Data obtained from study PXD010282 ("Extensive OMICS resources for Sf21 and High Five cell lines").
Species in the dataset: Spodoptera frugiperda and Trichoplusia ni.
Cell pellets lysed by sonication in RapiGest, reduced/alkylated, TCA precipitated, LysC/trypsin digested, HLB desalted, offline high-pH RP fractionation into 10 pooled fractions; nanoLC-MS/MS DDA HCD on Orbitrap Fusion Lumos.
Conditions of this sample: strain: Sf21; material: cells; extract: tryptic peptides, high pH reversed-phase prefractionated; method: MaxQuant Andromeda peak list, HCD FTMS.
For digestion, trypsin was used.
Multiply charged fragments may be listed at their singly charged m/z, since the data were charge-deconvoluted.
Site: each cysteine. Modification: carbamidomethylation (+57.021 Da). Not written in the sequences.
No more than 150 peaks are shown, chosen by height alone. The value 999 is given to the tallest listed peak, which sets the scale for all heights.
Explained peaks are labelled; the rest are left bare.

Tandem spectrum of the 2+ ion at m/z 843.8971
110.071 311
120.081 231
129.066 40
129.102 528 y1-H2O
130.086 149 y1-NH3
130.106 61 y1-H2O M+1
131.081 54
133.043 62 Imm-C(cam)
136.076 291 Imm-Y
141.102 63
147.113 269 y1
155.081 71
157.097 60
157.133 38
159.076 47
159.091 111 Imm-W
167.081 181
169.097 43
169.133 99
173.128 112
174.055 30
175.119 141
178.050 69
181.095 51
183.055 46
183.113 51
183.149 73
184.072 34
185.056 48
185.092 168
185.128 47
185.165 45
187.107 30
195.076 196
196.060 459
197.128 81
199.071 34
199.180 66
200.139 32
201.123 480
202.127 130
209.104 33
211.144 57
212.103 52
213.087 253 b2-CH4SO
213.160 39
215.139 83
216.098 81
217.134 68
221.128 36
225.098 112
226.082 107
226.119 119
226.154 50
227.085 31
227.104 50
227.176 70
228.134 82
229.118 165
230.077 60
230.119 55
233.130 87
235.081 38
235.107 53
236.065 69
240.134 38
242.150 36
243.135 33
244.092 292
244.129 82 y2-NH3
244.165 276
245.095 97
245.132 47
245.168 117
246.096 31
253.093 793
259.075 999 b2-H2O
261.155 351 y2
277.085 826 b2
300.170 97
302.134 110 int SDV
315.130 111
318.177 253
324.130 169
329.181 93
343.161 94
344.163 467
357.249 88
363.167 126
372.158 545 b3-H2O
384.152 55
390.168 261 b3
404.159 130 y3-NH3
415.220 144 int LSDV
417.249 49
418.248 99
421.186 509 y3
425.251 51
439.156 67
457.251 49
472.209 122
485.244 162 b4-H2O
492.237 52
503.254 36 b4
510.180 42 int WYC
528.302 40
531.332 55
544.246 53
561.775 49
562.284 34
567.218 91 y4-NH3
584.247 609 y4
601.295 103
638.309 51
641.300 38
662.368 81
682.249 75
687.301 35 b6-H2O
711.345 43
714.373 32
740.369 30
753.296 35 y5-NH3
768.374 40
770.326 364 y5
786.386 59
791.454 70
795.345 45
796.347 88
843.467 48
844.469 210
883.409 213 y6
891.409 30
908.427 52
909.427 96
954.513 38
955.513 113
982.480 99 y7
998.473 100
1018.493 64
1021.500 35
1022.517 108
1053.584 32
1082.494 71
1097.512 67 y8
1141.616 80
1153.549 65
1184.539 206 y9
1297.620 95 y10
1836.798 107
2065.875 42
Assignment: EM(+15.99)ILSDVLWYCNK
Est. probability: 99%
Alternative assignments: -
Modifications: oxidation on M2
Elemental formula: C75H115N17O23S2
Monoisotopic mass: 1685.7793 Da
Error: +0.2 ppm
Intensity explained: 41%
Measured neutral mass: 1685.780 Da